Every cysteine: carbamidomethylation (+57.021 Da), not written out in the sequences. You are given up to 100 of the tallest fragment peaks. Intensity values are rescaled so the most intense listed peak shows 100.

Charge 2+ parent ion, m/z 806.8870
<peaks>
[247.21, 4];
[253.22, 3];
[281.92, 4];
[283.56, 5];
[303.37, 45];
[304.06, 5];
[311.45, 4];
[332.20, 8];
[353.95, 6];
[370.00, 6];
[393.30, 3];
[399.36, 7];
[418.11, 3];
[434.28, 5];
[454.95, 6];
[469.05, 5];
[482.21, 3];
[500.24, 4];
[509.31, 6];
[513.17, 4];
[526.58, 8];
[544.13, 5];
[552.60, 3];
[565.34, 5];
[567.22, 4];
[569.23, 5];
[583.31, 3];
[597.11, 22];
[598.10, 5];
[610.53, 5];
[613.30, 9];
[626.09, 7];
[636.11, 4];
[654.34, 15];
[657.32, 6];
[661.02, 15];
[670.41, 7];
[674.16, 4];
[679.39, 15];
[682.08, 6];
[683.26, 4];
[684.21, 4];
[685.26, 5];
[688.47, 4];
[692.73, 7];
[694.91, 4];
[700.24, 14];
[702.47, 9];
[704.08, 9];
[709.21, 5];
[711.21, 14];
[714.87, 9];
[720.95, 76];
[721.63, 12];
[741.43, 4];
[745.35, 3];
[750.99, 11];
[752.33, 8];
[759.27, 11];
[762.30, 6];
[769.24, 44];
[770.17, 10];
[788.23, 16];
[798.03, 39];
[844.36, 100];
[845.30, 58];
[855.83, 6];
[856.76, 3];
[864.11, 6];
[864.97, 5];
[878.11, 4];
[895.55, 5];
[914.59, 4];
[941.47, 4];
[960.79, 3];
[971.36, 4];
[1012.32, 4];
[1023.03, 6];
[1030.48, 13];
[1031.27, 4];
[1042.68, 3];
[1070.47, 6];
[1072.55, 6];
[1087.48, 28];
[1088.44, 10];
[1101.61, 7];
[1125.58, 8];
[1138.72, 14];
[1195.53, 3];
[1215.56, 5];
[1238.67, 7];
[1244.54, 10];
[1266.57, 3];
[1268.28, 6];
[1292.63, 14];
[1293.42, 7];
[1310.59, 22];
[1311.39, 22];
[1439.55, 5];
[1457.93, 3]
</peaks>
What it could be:
* GDAGPKGADGSPGKDGAR | high
Chemical formula: C64H105N23O26; Calculated monoisotopic mass: 1611.7601 Da; Mass error: -0.4 ppm; Matched intensity: 51%; Backbone bonds with an ion: 9 of 17; Protein's organism: Mus musculus; Measured neutral mass: 1611.759 Da; Residues the ladder does not order: G1-D2, A3-P5, G10-S11, P12-K14, G16-R18
Peak identities: 303.37 (y3), 418.11 (y4), 509.31 (b6-17), 565.34 (b7-18), 583.31 (b7), 654.34 (b8), 700.24 (y7), 720.95 (y16^2), 752.33 (b9-17), 769.24 (b9), 770.17 (b9 13C), 798.03 (prec-18^2), 844.36 (y9), 845.30 (y9 13C), 941.47 (y10-18), 1030.48 (y11), 1070.47 (y12-17), 1087.48 (y12), 1088.44 (y12 13C), 1195.53 (b14), 1215.56 (y13), 1292.63 (b15-18), 1310.59 (b15)

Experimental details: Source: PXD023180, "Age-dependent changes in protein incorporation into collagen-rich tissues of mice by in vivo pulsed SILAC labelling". The sample was prepared from Mus musculus. Sample details: treatment: pulsed SILAC heavy lysine diet. The enzyme used for digestion was trypsin. The experiment used CID for fragmentation. Fragment masses are of low resolution, good to about 0.5 m/z.